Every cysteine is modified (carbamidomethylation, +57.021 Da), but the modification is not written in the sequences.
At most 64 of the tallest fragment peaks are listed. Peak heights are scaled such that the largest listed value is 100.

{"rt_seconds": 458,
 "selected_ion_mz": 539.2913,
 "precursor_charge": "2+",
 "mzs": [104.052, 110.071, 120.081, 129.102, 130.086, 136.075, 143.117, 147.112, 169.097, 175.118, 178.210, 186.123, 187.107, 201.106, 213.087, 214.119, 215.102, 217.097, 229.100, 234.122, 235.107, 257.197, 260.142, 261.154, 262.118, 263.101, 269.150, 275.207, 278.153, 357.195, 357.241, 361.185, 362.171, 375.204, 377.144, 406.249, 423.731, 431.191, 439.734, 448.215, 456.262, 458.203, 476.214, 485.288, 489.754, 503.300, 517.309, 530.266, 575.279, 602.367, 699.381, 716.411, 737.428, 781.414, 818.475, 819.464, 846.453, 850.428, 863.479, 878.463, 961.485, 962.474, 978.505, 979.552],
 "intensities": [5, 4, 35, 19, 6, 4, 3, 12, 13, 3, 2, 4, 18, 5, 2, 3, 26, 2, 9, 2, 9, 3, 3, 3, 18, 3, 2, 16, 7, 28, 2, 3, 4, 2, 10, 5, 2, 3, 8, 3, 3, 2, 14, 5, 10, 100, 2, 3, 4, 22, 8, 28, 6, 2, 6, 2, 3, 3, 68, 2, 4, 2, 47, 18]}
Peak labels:
ion	m/z
y1 +K	147.112
y2 +K	275.207
y3 +M	406.249
y4 +P	503.300
y5 +V	602.367
y6 +N	716.411
y7 +F	863.479
y8 +D	978.505
y8²⁺	489.754
b2 +VD	215.102
b3 +F	362.171
b4 +N	476.214
b5 +V	575.279
y1-H2O	129.102
y1-NH3	130.086
y2-H2O	257.197
y4-H2O	485.288
y6-NH3	699.381
y7-NH3	846.453
y7-NH3²⁺	423.731
y8-NH3	961.485
b4-H2O	458.203
a2	187.107
a4	448.215
int(NV-CO)	186.123
int(PM-CO)	201.106
int(NV)	214.119
int(PM)	229.100
int(FN-CO)	234.122
int(DF-CO)	235.107
int(MK)	260.142
int(FN)	262.118
int(DF)	263.101
int(PMK)	357.195
int(FNV)	361.185
int(DFN)	377.144
int(VPMK)	456.262
immonium M	104.052
immonium F	120.081
ID: VDFNVPMKK
How sure: 99%
PTMs: none; Calculated mass: 1076.5689 Da; Mass error: -0.7 ppm; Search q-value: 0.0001; Observed mass: 1076.568 Da; Order not shown by the fragments: none

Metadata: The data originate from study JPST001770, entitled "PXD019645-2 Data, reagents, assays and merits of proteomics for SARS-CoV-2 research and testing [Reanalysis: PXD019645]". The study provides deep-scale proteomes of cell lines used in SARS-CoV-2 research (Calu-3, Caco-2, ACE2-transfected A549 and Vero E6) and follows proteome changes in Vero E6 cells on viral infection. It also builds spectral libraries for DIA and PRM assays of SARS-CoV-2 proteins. The peptides come from proteins digested with trypsin. The instrument in this experiment was Orbitrap Fusion Lumos.